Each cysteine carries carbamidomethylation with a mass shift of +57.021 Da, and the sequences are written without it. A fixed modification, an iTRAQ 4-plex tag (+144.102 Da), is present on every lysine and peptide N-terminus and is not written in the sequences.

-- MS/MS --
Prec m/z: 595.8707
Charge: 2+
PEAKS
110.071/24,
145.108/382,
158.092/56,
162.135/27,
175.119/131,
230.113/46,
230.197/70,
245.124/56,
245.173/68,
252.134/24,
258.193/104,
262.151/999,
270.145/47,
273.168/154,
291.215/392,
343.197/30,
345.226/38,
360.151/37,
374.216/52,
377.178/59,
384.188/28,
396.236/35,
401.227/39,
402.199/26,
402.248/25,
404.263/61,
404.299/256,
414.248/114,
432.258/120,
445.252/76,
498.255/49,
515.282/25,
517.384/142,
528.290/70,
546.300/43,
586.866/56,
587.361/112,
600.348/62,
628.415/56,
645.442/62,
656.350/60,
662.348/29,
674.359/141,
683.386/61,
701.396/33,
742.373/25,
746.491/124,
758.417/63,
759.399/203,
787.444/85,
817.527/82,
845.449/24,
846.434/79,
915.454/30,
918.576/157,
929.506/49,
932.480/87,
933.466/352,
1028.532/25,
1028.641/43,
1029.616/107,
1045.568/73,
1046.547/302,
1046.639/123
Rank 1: QTATQLLK
Est. probability: 0.99
Mods: only the fixed ones; Formula: C47[13C]6H95N13[15N]2O15; Theoretical neutral mass: 1189.7274 Da; Share of listed intensity explained: 40%; Backbone bonds with an ion: 7 of 7; Source protein: Large ribosomal subunit protein eL8 (Rpl7a, P12970); Location: 90-97; Taxon: Mus musculus; Residues whose order the peaks leave open: none
Fragment ions:
291.215 y1
404.299 y2
517.384 y3
645.442 y4
746.491 y5
817.527 y6
918.576 y7
273.168 b1
374.216 b2
445.252 b3
546.300 b4
674.359 b5
787.444 b6
628.415 y4-NH3
528.290 b4-H2O
656.350 b5-H2O
245.173 a1
586.866 p-H2O++
587.361 p-NH3++
343.197 int(TQL)
402.199 int(TATQ)
145.108 tag ion

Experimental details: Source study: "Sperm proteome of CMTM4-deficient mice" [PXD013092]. The sample comes from Mus musculus. Cmtm4 knockout mice made by CRISPR-Cas9 show male infertility. Sperm proteins from pooled knockout and wild-type mice were compared by iTRAQ-labelled quantitative proteomics. Peptides were generated by digestion with trypsin. MS instrument: Q Exactive.